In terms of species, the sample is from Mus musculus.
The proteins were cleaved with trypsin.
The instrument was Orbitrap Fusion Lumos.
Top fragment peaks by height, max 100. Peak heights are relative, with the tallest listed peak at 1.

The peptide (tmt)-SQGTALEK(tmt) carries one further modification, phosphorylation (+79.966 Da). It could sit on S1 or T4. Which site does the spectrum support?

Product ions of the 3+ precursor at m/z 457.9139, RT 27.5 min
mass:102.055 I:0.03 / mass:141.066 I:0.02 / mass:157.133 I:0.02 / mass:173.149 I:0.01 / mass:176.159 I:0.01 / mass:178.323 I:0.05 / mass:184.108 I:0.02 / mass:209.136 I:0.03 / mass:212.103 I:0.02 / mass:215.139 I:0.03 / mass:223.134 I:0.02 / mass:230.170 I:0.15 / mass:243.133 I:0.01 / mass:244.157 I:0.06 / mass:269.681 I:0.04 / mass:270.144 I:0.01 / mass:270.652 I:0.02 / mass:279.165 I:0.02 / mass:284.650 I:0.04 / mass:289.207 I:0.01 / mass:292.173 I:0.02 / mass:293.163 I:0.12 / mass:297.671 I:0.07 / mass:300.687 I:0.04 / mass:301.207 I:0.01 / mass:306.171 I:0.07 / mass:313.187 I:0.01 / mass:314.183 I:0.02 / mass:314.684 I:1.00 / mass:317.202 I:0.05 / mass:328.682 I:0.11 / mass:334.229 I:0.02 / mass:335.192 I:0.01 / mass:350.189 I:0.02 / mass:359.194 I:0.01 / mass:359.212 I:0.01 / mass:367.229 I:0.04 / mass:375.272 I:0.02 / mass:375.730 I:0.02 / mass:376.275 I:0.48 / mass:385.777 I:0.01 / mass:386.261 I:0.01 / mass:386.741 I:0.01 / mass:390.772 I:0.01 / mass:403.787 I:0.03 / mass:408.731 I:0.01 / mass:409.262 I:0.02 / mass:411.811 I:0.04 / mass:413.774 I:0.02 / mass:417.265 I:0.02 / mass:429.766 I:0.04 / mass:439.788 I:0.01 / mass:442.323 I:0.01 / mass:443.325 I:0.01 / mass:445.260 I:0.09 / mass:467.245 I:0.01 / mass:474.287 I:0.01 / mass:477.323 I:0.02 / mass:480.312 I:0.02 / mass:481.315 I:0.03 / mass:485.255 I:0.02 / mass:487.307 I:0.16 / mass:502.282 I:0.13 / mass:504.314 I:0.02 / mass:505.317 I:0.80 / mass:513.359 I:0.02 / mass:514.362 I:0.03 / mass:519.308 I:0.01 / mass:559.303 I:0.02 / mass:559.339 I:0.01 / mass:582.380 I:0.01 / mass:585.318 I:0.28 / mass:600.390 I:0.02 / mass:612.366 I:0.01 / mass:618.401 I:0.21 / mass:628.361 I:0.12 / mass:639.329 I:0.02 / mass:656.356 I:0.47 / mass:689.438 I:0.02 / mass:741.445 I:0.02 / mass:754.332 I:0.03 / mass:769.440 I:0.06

Agreement with b1 at 317.202, b2 at 445.260 and b3 at 502.282 is found for T4 but not for S1. The modification is assigned to T4: (tmt)-SQGT(ph)ALEK(tmt).

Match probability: 99%
Labelled peaks:
| m/z | ion |
|---|---|
| 376.28 | y1 |
| 505.32 | y2 |
| 618.40 | y3 |
| 689.44 | y4 |
| 317.20 | b1 |
| 445.26 | b2 |
| 502.28 | b3 |
| 754.33 | b5 |
| 487.31 | y2-H2O |
| 244.16 | y2-H2O++ |
| 600.39 | y3-H2O |
| 386.74 | y5-H3PO4++ |
| 485.26 | b3-NH3 |
| 585.32 | b4-H3PO4 |
| 656.36 | b5-H3PO4 |
| 769.44 | b6-H3PO4 |
| 289.21 | a1 |
| 417.27 | a2 |
| 474.29 | a3 |
| 215.14 | internal LE-CO |
| 243.13 | internal LE |
| 102.06 | imm(E) |
| 230.17 | tag ion |